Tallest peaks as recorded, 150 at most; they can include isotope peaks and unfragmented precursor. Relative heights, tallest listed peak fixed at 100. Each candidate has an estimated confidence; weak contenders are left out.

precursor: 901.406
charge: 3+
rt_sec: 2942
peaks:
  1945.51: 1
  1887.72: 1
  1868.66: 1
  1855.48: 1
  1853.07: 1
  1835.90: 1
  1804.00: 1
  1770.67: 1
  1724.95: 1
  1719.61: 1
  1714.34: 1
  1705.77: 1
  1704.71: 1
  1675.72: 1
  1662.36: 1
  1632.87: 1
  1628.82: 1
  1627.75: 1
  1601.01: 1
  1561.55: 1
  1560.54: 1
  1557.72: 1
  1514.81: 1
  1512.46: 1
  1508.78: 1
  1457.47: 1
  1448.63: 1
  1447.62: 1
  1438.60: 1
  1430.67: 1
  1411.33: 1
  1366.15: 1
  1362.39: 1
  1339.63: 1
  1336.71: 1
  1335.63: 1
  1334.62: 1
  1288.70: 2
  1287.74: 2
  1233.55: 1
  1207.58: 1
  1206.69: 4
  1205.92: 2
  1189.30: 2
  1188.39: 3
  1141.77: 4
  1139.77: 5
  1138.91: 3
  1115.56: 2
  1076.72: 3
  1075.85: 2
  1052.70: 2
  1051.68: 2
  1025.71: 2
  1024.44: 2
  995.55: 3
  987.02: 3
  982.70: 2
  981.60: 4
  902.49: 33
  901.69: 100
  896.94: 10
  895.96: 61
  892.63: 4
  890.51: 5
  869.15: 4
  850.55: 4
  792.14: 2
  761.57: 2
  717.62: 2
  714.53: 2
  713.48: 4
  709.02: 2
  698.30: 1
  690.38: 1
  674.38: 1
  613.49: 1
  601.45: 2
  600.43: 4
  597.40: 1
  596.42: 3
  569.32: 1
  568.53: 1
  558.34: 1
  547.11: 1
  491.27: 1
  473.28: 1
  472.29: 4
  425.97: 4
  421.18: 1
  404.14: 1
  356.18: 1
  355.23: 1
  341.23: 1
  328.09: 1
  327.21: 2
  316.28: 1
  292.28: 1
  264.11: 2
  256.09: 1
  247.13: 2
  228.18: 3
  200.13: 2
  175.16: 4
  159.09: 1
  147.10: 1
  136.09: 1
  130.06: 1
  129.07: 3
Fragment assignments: 136.09 immonium Y | 175.16 y1 | 264.11 a2 | 292.28 b2 | 404.14 b3-NH3 | 421.18 b3 | 425.97 y7 2+ | 472.29 y4 | 473.28 y4 iso1 | 491.27 y8 2+ | 600.43 y5 | 601.45 y5 iso1 | 713.48 y6 | 714.53 y6 iso1 | 850.55 y7 | 981.60 y8 | 982.70 y8 iso1 | 995.55 b17 2+ | 1141.77 y20 2+ | 1287.74 y22 2+
Suggested sequence: QYEM(+15.99)GECT(-18.01)RGGFCNFMHLKPISR 0.75 or QYEMGECT(-18.01)RGGFCNFM(+15.99)HLKPISR 0.10
From protein: Splicing factor U2AF 35 kDa subunit (U2af1, Q9D883) | Residues: 157-179 | Protein's organism: Mus musculus

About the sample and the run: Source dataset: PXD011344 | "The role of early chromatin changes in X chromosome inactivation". The sample material stems from Mus musculus. Recorded for this sample: strain: TX1072 female embryonic stem cell line or derived clone; material: embryonic stem cell nuclear extract; extract: anti-FLAG immunoprecipitation, on-bead digest. Proteolysis: trypsin. The fragmentation method was HCD, and the measurements were made on Orbitrap Fusion. The fragment scans are low resolution (about ±0.5 m/z).